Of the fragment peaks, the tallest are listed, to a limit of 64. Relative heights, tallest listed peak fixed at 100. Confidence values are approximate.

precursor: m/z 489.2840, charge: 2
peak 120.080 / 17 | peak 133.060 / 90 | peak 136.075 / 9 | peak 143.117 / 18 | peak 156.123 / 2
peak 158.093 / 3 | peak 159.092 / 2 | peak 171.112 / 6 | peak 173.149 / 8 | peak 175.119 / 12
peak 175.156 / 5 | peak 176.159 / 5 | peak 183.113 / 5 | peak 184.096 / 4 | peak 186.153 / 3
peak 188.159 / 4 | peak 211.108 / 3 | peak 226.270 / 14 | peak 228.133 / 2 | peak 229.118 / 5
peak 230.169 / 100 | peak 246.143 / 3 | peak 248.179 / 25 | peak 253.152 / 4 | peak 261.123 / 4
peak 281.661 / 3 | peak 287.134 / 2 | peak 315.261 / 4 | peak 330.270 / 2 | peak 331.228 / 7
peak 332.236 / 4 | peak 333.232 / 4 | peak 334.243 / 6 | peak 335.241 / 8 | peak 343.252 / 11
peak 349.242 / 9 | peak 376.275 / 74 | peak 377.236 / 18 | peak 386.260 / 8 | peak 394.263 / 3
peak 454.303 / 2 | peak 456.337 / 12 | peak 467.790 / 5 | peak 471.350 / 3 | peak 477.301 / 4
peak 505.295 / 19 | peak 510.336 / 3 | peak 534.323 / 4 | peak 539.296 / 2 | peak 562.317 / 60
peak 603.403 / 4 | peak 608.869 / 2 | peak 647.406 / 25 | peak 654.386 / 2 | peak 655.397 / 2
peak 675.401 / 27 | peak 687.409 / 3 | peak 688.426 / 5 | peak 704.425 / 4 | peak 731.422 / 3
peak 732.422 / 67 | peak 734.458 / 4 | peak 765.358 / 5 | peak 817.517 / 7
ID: [+229.1629]-FQGLGLN
ID confidence: very high
Precursor error: -1.0 ppm | Share of listed intensity explained: 60% | Bonds covered: 6 of 6 | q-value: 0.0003 | From protein: Adenylate cyclase type 7 (ADCY7, P51828) | Protein positions: 1074-1080 | Protein's organism: Homo sapiens | Neutral mass: 976.553 Da
Assigned peaks:
Imm-F: 120.080
y1: 133.060
GL-CO internal: 143.117
GL internal: 171.112
y2-H2O: 228.133
y2-NH3: 229.118
cleaved tag: 230.169
y2: 246.143
a1: 349.242
b1: 377.236
a2: 477.301
b2: 505.295
a3: 534.323
b3: 562.317
a4: 647.406
b4: 675.401
a5: 704.425
b5: 732.422

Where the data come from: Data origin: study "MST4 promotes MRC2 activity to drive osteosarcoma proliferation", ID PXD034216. Source organism: Homo sapiens. Sample conditions: strain: SaOS-2; material: osteosarcoma cells; tmt mix: MST4 overexpression and empty vector control, three replicates each. Cleavage enzyme: trypsin. Measured on Orbitrap Fusion (HCD).